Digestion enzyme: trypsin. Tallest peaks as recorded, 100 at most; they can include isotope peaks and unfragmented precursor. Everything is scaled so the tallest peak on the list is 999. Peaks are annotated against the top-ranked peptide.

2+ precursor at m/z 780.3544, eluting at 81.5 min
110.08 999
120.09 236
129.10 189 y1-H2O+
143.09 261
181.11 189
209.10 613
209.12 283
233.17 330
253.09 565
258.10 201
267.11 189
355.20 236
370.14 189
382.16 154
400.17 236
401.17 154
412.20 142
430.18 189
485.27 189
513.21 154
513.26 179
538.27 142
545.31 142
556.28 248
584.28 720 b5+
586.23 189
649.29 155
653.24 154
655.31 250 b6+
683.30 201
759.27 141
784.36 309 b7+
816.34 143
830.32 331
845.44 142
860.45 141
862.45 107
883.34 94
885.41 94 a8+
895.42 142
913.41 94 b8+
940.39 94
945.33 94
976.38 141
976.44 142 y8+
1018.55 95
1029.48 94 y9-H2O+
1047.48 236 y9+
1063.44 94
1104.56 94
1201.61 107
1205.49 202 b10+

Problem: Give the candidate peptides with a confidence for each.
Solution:
1. LFDHAAEEYEHAK (confidence 99%)

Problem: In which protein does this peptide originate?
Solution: Bacterial non-heme ferritin (ftnA, P52093, Helicobacter pylori), residues 43 to 55.

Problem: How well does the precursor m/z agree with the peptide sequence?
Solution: Referenced to the computed m/z of 780.3599, the error is -7.0 ppm.